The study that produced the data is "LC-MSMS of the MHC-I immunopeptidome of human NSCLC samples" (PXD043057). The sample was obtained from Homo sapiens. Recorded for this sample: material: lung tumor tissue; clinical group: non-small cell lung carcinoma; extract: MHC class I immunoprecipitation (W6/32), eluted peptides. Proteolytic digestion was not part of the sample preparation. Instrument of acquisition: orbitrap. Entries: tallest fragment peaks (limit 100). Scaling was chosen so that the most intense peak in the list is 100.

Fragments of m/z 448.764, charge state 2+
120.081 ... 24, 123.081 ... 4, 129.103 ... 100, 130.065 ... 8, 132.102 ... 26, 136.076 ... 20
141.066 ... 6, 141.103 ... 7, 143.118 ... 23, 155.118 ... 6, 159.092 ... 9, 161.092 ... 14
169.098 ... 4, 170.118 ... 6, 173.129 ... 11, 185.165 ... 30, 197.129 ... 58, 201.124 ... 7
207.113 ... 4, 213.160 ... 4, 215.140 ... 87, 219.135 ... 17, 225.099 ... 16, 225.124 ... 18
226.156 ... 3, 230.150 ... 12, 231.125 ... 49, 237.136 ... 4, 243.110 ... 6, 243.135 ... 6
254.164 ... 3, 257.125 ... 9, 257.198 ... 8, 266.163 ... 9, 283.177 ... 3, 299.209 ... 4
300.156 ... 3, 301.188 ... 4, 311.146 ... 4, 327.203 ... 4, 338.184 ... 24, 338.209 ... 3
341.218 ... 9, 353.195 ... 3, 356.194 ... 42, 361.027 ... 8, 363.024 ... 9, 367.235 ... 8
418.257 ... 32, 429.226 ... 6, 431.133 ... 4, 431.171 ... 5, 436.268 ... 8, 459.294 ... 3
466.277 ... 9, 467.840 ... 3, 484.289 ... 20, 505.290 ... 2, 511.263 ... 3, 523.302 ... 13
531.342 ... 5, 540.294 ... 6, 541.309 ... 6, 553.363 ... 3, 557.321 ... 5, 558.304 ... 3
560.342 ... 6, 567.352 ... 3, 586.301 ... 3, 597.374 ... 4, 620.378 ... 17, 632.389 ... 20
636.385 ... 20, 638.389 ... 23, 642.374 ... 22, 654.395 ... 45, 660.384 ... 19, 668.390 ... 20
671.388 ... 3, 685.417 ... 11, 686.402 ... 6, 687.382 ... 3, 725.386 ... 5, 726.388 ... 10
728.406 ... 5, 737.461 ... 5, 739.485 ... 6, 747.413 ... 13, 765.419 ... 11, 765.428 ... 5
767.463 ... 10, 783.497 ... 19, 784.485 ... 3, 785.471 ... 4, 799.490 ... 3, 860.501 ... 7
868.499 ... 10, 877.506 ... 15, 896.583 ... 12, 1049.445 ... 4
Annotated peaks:
* 132.102 = y1 +L
* 219.135 = y2 +S
* 356.194 = y3 +H
* 484.289 = y4 +K
* 597.374 = y5 +I
* 654.395 = y6 +G
* 243.135 = b2 +EL
* 300.156 = b3 +G
* 765.428 = b7
* 201.124 = y2-H2O
* 338.184 = y3-H2O
* 466.277 = y4-H2O
* 636.385 = y6-H2O
* 225.124 = b2-H2O
* 660.384 = b6-H2O
* 747.413 = b7-H2O
* 215.140 = a2
* 299.209 = int. GIK
* 353.195 = int. KHS
* 436.268 = int. GIKH
First choice: ELGIKHSL, almost certain, 99%
Calculated mass: 895.5127 Da
Backbone bonds with an ion: 6 of 7
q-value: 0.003
Source protein: Liprin-beta-1 (PPFIBP1, Q86W92)
Organism: Homo sapiens
Measured neutral mass: 895.513 Da
Residues the ladder does not order: E1-L2